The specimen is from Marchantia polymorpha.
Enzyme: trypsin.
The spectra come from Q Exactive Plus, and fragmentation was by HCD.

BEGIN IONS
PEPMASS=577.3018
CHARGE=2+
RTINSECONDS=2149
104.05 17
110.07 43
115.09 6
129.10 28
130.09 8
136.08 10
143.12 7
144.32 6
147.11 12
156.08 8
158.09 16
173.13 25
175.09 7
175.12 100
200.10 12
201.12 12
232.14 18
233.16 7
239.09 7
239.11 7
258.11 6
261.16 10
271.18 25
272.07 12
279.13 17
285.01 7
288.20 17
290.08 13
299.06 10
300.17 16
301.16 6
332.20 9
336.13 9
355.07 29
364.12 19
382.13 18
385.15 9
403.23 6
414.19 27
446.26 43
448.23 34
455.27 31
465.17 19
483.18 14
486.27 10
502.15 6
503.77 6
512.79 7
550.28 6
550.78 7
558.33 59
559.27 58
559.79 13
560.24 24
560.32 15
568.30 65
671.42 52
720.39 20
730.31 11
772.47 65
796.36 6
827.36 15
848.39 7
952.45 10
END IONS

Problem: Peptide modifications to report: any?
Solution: Modifications to report: none.

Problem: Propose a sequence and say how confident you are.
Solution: EDHTIGNVIR, 99%

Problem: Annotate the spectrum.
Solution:
175.12 → y1 +R
288.20 → y2 +I
558.33 → y5 +GNV
671.42 → y6 +I
772.47 → y7 +T
455.27 → y8 2+ +H
382.13 → b3 +EDH
483.18 → b4 +T
158.09 → y1-NH3
271.18 → y2-NH3
446.26 → y8-H2O 2+
503.77 → y9-H2O 2+
364.12 → b3-H2O
465.17 → b4-H2O
848.39 → b8-H2O
568.30 → prec-H2O 2+
239.11 → int(HT)
110.07 → imm(H)